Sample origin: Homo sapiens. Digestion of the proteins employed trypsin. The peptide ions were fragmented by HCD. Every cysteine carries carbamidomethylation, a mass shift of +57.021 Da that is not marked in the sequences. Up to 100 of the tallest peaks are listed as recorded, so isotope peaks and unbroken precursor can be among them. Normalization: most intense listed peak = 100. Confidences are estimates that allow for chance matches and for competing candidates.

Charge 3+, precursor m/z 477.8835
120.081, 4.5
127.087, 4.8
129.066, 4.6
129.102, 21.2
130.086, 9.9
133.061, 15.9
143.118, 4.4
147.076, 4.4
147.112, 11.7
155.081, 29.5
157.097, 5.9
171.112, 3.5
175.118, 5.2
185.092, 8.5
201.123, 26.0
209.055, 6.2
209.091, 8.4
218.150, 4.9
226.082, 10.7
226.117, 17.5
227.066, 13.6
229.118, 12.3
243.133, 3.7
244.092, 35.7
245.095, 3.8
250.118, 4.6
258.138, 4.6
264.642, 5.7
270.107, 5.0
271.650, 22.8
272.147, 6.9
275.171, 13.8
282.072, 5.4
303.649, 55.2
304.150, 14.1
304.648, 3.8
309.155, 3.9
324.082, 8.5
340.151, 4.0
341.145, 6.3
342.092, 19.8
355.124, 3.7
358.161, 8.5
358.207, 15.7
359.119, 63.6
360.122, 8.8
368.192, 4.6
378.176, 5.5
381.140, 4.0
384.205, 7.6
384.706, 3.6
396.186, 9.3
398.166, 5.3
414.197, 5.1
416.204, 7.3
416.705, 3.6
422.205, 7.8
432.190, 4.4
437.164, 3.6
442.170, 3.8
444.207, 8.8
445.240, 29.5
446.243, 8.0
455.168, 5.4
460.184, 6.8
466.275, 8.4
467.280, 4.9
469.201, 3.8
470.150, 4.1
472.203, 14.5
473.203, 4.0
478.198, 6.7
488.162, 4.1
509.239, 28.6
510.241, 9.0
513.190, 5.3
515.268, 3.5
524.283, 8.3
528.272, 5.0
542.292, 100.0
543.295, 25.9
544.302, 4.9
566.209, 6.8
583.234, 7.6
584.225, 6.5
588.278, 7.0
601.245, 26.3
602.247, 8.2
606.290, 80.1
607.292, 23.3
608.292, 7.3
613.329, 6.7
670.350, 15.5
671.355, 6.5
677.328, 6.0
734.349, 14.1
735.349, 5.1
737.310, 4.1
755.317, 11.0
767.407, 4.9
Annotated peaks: [(147.112, "y1+ +K"), (218.150, "y2+ +A"), (275.171, "y3+ +G"), (422.205, "y4+ +M[Oxidation]"), (509.239, "y5+ +S"), (606.290, "y6+ +P"), (303.649, "y6++"), (677.328, "y7+ +A"), (734.349, "y8+ +G"), (416.204, "y9++ +P"), (244.092, "b2+ +DQ"), (359.119, "b3+ +D"), (472.203, "b4+ +L"), (601.245, "b5+ +E"), (755.317, "b7+ +PG"), (129.102, "y1-H2O+"), (130.086, "y1-NH3+"), (201.123, "y2-NH3+"), (358.207, "y4-CH4SO+"), (445.240, "y5-CH4SO+"), (542.292, "y6-CH4SO+"), (588.278, "y6-H2O+"), (271.650, "y6-CH4SO++"), (613.329, "y7-CH4SO+"), (670.350, "y8-CH4SO+"), (767.407, "y9-CH4SO+"), (384.205, "y9-CH4SO++"), (226.082, "b2-H2O+"), (227.066, "b2-NH3+"), (342.092, "b3-NH3+"), (583.234, "b5-H2O+"), (737.310, "b7-H2O+"), (444.207, "a4+"), (127.087, "PG-CO internal"), (129.066, "GA internal"), (155.081, "PG internal"), (157.097, "PS-CO internal"), (185.092, "PS internal"), (226.117, "PGA internal"), (229.118, "DL internal"), (243.133, "LE internal"), (340.151, "DLE-H2O internal"), (358.161, "DLE internal"), (460.184, "PSM[Oxidation]GA internal"), (245.095, "b2+ iso1"), (304.150, "y6++ iso1"), (304.648, "y6++ iso2"), (360.122, "b3+ iso1"), (384.706, "y9-CH4SO++ iso1"), (416.705, "y9++ iso1"), (446.243, "y5-CH4SO+ iso1"), (473.203, "b4+ iso1"), (510.241, "y5+ iso1"), (543.295, "y6-CH4SO+ iso1"), (544.302, "y6-CH4SO+ iso2"), (602.247, "b5+ iso1"), (607.292, "y6+ iso1"), (608.292, "y6+ iso2"), (671.355, "y8-CH4SO+ iso1"), (735.349, "y8+ iso1")]
Matches:
  DQDLEPGAPSM[Oxidation]GAK - near certain
Elemental formula: C58H94N16O24S
Theoretical neutral mass: 1430.6348 Da
Precursor mass error: -4.2 ppm
Bond coverage: 12 of 13
Organism: Homo sapiens
Neutral mass: 1430.629 Da
Order taken from the database: D1-Q2